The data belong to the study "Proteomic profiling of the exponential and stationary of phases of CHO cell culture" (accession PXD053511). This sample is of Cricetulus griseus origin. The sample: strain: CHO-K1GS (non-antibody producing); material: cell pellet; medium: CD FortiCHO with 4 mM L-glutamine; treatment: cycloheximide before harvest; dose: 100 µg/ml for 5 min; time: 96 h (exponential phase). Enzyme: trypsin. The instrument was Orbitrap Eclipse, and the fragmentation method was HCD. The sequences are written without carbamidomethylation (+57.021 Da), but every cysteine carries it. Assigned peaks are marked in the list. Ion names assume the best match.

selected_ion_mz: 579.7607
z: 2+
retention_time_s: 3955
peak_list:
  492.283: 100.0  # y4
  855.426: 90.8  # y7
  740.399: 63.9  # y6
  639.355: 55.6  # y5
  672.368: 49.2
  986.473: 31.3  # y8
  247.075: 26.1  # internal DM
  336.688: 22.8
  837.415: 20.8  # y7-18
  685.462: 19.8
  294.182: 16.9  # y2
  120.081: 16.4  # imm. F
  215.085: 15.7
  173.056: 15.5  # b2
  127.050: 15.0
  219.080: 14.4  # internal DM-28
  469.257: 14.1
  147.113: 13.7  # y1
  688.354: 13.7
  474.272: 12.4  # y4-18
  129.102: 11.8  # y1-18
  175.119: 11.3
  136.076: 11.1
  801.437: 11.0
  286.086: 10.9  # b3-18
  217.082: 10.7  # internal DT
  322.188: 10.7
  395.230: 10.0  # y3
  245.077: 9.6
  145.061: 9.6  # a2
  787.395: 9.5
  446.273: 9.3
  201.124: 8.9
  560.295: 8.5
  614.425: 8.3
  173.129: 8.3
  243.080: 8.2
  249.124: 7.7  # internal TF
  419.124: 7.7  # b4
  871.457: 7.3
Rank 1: GDMDTFPTFK
Estimated confidence: near certain
Intensity explained: 67%
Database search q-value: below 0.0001
Precursor neutral mass: 1157.507 Da
Order not shown by the fragments: G1-D2